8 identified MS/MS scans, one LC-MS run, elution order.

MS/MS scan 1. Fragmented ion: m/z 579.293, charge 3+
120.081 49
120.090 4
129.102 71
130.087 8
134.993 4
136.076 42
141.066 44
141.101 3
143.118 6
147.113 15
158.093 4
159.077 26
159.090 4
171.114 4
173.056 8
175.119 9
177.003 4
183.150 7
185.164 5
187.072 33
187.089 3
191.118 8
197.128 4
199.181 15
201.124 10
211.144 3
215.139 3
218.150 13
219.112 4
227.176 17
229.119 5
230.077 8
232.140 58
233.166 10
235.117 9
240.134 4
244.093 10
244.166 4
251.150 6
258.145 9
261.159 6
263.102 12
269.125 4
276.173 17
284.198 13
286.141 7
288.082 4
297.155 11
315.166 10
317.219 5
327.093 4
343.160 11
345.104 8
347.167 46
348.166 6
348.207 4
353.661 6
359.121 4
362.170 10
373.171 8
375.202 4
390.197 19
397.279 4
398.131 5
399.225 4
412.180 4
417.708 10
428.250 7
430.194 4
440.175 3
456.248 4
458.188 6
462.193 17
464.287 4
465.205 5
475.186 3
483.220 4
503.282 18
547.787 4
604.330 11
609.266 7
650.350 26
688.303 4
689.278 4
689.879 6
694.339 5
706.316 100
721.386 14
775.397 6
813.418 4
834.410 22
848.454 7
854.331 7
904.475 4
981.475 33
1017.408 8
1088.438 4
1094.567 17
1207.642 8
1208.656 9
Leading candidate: ADGDGIILFKPFDDGR
ID confidence: very high
Matched peaks:
imm F 120.081
internal GI-CO 143.118
y1-NH3 158.093
a2 159.077
internal GI 171.114
internal DG 173.056
y1 175.119
b2 187.072
internal II-CO 199.181
internal II 227.176
internal GDG 230.077
y2 232.140
internal LF-CO 233.166
b3 244.093
internal LF 261.159
internal FD 263.102
internal GII 284.198
internal DGI 286.141
internal DGD 288.082
internal GDGI 343.160
internal DGDG 345.104
y3 347.167
y6(2+) 353.661
b4 359.121
internal GIIL 397.279
b5-H2O 398.131
internal DGII 399.225
y7(2+) 417.708
y4 462.193
internal PFDD 475.186
y9(2+) 547.787
y10(2+) 604.330
y5 609.266
y6-H2O 688.303
y6 706.316
y14(2+) 775.397
y7 834.410
y8 981.475
y9 1094.567
y10 1207.642
y10 13C 1208.656

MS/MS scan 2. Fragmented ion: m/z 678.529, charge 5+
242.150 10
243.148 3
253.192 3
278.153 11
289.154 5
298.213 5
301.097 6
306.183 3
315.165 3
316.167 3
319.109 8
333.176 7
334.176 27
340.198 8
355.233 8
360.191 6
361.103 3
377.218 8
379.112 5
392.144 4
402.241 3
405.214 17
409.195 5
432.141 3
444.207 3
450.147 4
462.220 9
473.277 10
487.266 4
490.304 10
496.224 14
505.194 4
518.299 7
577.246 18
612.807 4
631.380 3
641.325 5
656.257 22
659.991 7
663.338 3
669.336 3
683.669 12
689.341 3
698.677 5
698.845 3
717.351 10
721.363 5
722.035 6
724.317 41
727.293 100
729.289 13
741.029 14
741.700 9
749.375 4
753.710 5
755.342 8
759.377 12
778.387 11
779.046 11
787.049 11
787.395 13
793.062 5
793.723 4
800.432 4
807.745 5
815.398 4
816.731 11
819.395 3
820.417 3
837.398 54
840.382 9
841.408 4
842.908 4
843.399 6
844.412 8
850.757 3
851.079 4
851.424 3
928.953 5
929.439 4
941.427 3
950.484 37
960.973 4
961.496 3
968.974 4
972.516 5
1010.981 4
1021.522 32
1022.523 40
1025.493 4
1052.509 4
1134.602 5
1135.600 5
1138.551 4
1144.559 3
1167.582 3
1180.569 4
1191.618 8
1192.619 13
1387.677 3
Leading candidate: TAPNKFEALATHDTMVEVHGALNTIAC(cam)SMMK
ID confidence: very high
Matched peaks:
a3 242.150
y2 278.153
internal AC(cam)S-H2O 301.097
internal AC(cam)S 319.109
internal PNK 340.198
internal C(cam)SM-H2O 361.103
internal C(cam)SM 379.112
internal KFE 405.214
y3 409.195
internal AC(cam)SM 450.147
internal PNKF 487.266
y4 496.224
b12(2+) 641.325
y5 656.257
b13(2+) 698.845
y6 727.293
b21(3+) 741.029
b14(2+) 749.375
b23(3+) 816.731
y7 840.382
b17(2+) 928.953
y8 941.427
b9 972.516
b22(2+) 1167.582

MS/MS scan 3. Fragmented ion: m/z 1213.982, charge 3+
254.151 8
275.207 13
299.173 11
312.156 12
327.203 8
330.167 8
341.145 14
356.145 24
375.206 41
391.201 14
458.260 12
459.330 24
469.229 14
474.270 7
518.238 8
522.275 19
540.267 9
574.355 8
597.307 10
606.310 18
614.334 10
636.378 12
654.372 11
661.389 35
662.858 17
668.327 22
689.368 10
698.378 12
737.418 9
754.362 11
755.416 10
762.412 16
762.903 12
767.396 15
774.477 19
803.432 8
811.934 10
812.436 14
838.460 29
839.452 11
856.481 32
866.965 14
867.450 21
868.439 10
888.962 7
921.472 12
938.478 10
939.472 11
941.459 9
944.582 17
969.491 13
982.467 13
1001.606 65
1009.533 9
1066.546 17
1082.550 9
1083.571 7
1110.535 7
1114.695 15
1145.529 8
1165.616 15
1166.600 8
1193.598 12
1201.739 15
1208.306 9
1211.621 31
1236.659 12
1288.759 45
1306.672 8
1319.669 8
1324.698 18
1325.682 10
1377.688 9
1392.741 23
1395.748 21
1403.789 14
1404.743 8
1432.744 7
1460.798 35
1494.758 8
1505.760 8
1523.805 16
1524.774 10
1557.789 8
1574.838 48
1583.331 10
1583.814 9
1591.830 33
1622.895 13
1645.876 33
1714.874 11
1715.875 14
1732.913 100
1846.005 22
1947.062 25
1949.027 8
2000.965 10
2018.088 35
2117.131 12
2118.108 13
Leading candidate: EISKPVTTPEEIAQVATISANGDSSIGGLISDALKK
ID confidence: very high
Matched peaks:
y2 275.207
internal AQV 299.173
b3-H2O 312.156
b3 330.167
internal PEE 356.145
b4 458.260
y4 459.330
internal PEEI 469.229
internal PEEIA 540.267
y5 574.355
b11-H2O(2+) 597.307
b11(2+) 606.310
b6-H2O 636.378
b6 654.372
y6 661.389
b12(2+) 662.858
internal PEEIAQ 668.327
b13-H2O(2+) 689.368
b13(2+) 698.378
b7-H2O 737.418
b7 755.416
b14(2+) 762.412
y7 774.477
b15-NH3(2+) 803.432
b15(2+) 811.934
b15(2+) 13C 812.436
b8-H2O 838.460
b8-NH3 839.452
b8 856.481
y18(2+) 866.965
b17-H2O(2+) 888.962
y9 944.582
y10 1001.606
y21(2+) 1009.533
y11 1114.695
b11-H2O 1193.598
y12 1201.739
precursor-NH3(3+) 1208.306
b11 1211.621
y13 1288.759
b12-H2O 1306.672
b12 1324.698
y28(2+) 1392.741
b13 1395.748
y14 1403.789
y15 1460.798
b14-H2O 1505.760
b14 1523.805
b31-H2O(2+) 1524.774
y16-NH3 1557.789
y16 1574.838
y32-NH3(2+) 1583.331
y32(2+) 1591.830
b15 1622.895
y17 1645.876
y18-H2O 1714.874
y18-NH3 1715.875
y18 1732.913
y19 1846.005
y20 1947.062
y21 2018.088
y22 2117.131

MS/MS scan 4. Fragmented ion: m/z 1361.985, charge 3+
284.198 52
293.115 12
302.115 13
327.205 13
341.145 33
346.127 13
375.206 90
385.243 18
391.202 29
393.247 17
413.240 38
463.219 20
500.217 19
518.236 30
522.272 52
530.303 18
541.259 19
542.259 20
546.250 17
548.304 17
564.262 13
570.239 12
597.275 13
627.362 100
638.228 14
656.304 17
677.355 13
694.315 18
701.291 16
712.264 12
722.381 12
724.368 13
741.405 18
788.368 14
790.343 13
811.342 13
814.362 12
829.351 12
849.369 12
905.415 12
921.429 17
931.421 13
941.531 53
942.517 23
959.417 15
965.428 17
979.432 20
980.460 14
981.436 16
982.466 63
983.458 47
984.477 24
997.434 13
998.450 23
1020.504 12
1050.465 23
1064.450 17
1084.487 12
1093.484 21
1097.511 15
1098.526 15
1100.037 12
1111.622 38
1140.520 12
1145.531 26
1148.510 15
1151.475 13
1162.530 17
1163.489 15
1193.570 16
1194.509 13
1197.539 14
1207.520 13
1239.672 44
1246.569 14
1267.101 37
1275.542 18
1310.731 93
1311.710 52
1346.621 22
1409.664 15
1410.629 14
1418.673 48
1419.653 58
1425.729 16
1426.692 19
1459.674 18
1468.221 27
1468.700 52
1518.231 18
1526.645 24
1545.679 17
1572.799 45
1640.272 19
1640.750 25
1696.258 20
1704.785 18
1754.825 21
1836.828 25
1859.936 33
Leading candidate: GIIEYTEDEVVSTDFTSNSHSSIFDAGAGISLNPHFVK
ID confidence: very high
Matched peaks:
b3 284.198
internal TED 346.127
a4 385.243
y3 393.247
b4 413.240
internal SIFD 463.219
y4 530.303
y5 627.362
b6 677.355
y6-NH3 724.368
y6 741.405
b7-H2O 788.368
b8 921.429
y8 941.531
b9 1050.465
y10 1111.622
y23(2+) 1193.570
y12 1239.672
y13 1310.731
y27-H2O(2+) 1409.664
y27(2+) 1418.673
y14 1425.729
y28-NH3(2+) 1459.674
y28(2+) 1468.221
y15 1572.799
y33(2+) 1754.825
y18 1859.936

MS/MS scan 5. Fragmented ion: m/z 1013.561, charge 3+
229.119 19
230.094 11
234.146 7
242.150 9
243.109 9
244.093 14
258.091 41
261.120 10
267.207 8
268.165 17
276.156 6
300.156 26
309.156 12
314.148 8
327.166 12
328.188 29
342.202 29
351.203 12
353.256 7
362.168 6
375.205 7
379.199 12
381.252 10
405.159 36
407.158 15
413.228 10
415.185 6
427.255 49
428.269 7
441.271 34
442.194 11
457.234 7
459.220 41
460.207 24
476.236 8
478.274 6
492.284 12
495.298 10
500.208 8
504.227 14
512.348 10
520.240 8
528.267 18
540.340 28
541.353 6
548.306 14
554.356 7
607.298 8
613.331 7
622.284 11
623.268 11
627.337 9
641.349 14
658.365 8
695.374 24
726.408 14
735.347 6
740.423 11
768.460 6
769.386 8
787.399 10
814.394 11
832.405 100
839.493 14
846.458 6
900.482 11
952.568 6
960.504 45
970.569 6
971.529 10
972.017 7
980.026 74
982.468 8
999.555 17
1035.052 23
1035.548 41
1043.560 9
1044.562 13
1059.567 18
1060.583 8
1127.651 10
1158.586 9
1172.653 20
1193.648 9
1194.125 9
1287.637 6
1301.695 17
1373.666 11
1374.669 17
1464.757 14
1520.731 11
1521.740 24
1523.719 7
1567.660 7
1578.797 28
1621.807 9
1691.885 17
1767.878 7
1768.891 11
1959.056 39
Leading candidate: VVIDLIDAIQPGIINYELVKPGATTEEK
ID confidence: very high
Matched peaks:
internal PGI 268.165
y2 276.156
internal IDA 300.156
internal PGAT 327.166
internal VID 328.188
internal IDL 342.202
internal PGII 381.252
internal NYE 407.158
b4 427.255
internal VIDL 441.271
a5 512.348
internal INYE 520.240
b5 540.340
y5 607.298
y7 735.347
b7 768.460
y8-H2O 814.394
y8 832.405
b8 839.493
y15(2+) 846.458
b9 952.568
y9 960.504
y18-NH3(2+) 971.529
y18(2+) 980.026
y19-H2O(2+) 1035.052
y19-NH3(2+) 1035.548
y10 1059.567
y11 1172.653
y22(2+) 1193.648
y12 1301.695
y13 1464.757
y14 1578.797
y15 1691.885
y18 1959.056

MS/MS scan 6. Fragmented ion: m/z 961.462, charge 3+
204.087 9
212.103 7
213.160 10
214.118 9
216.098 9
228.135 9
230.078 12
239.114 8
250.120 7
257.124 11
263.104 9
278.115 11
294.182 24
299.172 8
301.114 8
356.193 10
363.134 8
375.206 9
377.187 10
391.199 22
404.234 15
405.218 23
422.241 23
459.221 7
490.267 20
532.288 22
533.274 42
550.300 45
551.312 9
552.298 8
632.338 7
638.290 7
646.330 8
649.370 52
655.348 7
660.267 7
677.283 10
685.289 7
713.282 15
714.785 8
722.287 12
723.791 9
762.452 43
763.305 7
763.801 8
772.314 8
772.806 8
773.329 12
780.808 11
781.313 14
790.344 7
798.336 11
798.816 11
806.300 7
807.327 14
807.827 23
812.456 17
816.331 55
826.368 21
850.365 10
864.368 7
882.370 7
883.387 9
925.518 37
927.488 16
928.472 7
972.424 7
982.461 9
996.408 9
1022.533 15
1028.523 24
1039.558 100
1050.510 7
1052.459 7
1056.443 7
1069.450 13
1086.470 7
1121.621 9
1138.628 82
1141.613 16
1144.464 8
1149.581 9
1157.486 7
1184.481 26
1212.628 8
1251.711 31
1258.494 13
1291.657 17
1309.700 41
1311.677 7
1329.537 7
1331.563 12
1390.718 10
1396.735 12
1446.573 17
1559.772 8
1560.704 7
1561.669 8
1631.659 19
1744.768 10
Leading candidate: STNGDTHLGGEDFDNALVNYLVQQFK
ID confidence: very high
Matched peaks:
internal LV 213.160
internal VN 214.118
internal TN 216.098
internal VQ 228.135
internal DN 230.078
internal TH 239.114
internal NY-CO 250.120
internal QQ 257.124
internal DF 263.104
internal NY 278.115
y2 294.182
internal NAL 299.172
internal DNA 301.114
internal VQQ 356.193
internal NYL 391.199
y3-NH3 405.218
y3 422.241
internal LVNY 490.267
y4-H2O 532.288
y4-NH3 533.274
y4 550.300
y5-NH3 632.338
y5 649.370
a7 685.289
b7 713.282
b14-H2O(2+) 714.785
b14(2+) 723.791
y6 762.452
b15(2+) 780.808
b15(2+) 13C 781.313
b16-H2O(2+) 807.327
b16-NH3(2+) 807.827
b16(2+) 816.331
b8 826.368
b17-NH3(2+) 864.368
b9 883.387
y7 925.518
y8-NH3 1022.533
y8 1039.558
b20-NH3(2+) 1052.459
b11 1069.450
y9 1138.628
b12 1184.481
y10 1251.711
b13 1331.563
b14 1446.573
b16 1631.659
b17 1744.768

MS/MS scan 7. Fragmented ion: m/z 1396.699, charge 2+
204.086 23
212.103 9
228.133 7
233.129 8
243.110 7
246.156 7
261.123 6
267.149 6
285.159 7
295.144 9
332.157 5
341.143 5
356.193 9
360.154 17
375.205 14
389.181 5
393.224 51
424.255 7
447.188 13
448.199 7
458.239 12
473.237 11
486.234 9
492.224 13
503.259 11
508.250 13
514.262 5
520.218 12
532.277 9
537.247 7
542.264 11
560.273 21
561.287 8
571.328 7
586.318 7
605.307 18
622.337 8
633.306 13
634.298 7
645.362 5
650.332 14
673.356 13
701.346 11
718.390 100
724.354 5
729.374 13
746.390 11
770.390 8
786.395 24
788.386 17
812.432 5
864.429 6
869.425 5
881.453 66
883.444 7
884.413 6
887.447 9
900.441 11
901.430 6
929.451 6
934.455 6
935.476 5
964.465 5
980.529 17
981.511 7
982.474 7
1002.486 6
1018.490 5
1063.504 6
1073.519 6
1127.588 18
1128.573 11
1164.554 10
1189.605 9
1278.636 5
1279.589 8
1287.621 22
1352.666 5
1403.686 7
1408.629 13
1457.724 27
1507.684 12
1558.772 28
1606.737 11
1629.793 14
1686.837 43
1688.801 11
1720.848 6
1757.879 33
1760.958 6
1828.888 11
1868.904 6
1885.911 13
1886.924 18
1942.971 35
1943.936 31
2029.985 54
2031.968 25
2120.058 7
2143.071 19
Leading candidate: FFAGNLLSGGAAGATGLC(cam)FVYPLDFAR
ID confidence: very high
Matched peaks:
internal NL 228.133
internal YP-CO 233.129
internal AGN 243.110
y2 246.156
internal YP 261.123
a2 267.149
b2 295.144
internal AGNL 356.193
y3 393.224
internal PLDF 473.237
y4 508.250
b5-NH3 520.218
b5 537.247
a6 622.337
b6-NH3 633.306
b6 650.332
y6 718.390
b7-NH3 746.390
y7-NH3 864.429
y7 881.453
y18-H2O(2+) 934.455
y8 980.529
b11-NH3 1018.490
y9 1127.588
y22(2+) 1128.573
y10 1287.621
y12 1457.724
y13 1558.772
y14 1629.793
y15 1686.837
y16 1757.879
y17 1828.888
y18-NH3 1868.904
y18 1885.911
y18 13C 1886.924
y19 1942.971
y20 2029.985
y21 2143.071

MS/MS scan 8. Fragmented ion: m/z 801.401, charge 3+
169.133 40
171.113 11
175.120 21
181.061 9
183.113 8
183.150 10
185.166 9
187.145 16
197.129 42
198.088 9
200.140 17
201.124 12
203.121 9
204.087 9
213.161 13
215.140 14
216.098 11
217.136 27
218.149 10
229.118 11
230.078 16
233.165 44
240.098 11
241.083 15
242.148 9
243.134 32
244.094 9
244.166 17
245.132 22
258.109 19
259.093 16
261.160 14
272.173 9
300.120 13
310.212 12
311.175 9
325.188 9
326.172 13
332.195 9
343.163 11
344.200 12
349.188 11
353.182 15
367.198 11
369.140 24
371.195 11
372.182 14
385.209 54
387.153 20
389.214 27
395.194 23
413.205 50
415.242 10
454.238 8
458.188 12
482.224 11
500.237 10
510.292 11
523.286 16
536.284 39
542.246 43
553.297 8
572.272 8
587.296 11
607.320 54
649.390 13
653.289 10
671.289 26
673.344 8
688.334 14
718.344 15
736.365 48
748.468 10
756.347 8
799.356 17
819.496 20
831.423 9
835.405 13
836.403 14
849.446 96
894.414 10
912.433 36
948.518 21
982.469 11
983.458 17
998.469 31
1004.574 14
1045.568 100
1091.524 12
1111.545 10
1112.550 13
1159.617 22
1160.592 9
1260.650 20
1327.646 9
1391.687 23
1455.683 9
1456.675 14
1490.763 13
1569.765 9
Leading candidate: (pyro)-QSTLEEQIVMTNPVLEAFGNAK
ID confidence: very high
Matched peaks:
internal PV-CO 169.133
b2-H2O 181.061
internal IV-CO 185.166
internal TL-CO 187.145
internal PV 197.129
internal TN-H2O 198.088
y2-H2O 200.140
y2-NH3 201.124
internal IV 213.161
internal TL 215.140
internal TN 216.098
y2 218.149
internal EQ-H2O 240.098
internal EE-H2O 241.083
internal QI 242.148
internal LE 243.134
internal EQ 258.109
internal EE 259.093
b3 300.120
internal PVL 310.212
y3 332.195
internal IVM 344.200
internal EQI-H2O 353.182
internal EEQ-H2O 369.140
internal EQI 371.195
y4-NH3 372.182
a4 385.209
internal EEQ 387.153
y4 389.214
b4-H2O 395.194
b4 413.205
internal LEEQ 500.237
internal PVLEA 510.292
y10(2+) 523.286
y5 536.284
b5 542.246
y6 607.320
b6-H2O 653.289
b6 671.289
y7-H2O 718.344
y7 736.365
b7 799.356
y8-H2O 831.423
y8 849.446
b8-H2O 894.414
b8 912.433
y9 948.518
y10 1045.568
y11 1159.617
y12 1260.650
y13 1391.687
y14 1490.763

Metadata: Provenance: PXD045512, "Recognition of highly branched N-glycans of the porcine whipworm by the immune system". Sample source (organism): Trichuris suis. The peptides result from digestion with trypsin. The mass spectrometer was Q Exactive.